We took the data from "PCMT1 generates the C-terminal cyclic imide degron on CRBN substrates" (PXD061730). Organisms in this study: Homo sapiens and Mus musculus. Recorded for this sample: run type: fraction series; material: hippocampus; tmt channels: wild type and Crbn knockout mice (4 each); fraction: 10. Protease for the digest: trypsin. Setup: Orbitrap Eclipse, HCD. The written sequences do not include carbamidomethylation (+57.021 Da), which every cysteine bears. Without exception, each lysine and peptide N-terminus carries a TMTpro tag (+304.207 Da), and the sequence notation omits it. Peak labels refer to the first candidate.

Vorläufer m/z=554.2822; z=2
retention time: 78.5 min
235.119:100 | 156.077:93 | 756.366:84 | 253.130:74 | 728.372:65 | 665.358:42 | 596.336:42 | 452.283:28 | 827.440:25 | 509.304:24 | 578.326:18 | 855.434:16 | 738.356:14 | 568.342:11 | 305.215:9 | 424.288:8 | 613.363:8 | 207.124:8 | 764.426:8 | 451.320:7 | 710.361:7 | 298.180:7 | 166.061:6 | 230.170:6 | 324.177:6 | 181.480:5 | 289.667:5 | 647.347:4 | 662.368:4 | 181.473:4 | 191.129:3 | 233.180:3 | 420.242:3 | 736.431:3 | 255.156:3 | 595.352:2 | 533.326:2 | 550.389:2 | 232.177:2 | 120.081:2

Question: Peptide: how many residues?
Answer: It contains 7 residues.

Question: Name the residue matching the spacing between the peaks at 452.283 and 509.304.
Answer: The gap equals 57.021 and corresponds to glycine (G), which has a residue mass of 57.021.

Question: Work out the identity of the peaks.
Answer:
ion	m/z
y1	156.077
y2	253.130
b1	452.283
b2	509.304
b3	596.336
b4	756.366
b5	855.434
y2-18	235.119
b3-18	578.326
b4-18	738.356
a1	424.288
a3	568.342
a4	728.372
a5	827.440
imm F	120.081
intact tag	305.215

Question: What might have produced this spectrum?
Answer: FGSCVPH
Estimated confidence: 99%

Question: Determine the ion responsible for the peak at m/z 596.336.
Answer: m/z 596.336 is due to b3, that is, the first 3 residues (FGS), charge 1+.

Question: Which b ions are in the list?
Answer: b1, b2, b3, b4 and b5.